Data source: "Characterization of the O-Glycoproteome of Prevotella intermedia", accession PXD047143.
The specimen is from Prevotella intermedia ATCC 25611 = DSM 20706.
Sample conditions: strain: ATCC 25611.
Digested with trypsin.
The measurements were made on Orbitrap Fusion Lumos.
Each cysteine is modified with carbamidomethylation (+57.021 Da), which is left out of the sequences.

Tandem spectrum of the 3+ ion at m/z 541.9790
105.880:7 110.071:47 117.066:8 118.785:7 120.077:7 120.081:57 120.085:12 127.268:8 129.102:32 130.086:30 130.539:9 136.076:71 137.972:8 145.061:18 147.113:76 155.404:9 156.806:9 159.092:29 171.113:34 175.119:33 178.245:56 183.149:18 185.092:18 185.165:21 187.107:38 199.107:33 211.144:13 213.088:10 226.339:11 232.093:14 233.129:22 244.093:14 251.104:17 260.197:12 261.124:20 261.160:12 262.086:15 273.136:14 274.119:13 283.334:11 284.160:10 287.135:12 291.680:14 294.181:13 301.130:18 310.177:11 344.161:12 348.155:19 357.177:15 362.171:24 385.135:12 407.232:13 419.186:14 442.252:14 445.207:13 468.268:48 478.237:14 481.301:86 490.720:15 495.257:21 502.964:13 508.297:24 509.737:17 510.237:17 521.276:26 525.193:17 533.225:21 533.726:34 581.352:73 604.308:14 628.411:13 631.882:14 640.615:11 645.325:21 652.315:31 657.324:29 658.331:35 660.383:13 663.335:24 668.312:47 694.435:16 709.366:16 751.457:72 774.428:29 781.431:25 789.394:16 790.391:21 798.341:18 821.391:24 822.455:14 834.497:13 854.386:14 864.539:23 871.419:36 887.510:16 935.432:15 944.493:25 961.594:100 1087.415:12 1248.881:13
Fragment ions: y1 +R 175.119 | y3 +HK(fo) 468.268 | y4 +I 581.352 | y5 +I 694.435 | y6 +G 751.457 | y7 +L 864.539 | y8 +P 961.594 | y8^2 481.301 | y11^2 +TTV 631.882 | y13^3 +PY 508.297 | b2 +TP 199.107 | b3 +Y 362.171 | b6 +TTV 663.335 | b3-H2O 344.161 | b4-H2O 445.207 | b6-H2O 645.325 | a2 171.113 | imm H 110.071 | imm Y 136.076
Potential peptides: {"TPYTTVPLGIIHK(fo)R": "high, 90%"}
Theoretical neutral mass: 1622.9144 Da
Precursor neutral mass: 1622.915 Da
Order not fixed by the main ion series: T4-V6, H12-K13